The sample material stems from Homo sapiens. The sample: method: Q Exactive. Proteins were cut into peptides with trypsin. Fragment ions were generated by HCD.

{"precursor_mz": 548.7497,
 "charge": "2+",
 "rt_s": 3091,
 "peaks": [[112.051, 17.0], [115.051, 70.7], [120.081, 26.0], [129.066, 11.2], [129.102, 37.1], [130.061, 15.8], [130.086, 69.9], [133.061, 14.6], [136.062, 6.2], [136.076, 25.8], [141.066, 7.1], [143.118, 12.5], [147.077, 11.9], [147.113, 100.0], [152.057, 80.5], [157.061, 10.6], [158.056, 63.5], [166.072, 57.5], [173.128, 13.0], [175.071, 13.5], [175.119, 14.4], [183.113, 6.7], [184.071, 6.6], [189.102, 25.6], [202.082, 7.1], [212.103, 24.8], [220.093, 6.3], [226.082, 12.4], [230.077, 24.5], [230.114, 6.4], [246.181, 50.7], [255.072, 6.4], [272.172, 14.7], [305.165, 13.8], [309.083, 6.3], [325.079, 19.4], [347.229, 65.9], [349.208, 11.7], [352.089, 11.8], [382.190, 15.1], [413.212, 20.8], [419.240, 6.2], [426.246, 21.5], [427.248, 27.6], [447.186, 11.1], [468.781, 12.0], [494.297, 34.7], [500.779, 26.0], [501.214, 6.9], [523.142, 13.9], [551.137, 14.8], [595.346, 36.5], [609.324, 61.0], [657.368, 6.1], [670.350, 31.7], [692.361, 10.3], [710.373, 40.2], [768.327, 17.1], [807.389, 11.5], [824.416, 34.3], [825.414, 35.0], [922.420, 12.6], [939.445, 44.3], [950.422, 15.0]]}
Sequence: (carb)-NDNDTFTVK, almost certain, 99%
Calculated monoisotopic mass: 1095.4833 Da | Precursor error: +1.4 ppm | Measured neutral mass: 1095.485 Da
Peak assignments:
y1 147.113
y1-NH3 130.086
y3 347.229
b1 158.056
y2 246.181
y8 939.445
y6 710.373
y1-H2O 129.102
y5 595.346
y7+i 825.414
y4 494.297
y7 824.416
imm F 120.081
a1 130.061
y8-NH3 922.420
y7-NH3 807.389
y6-H2O 692.361
b2-H2O 255.072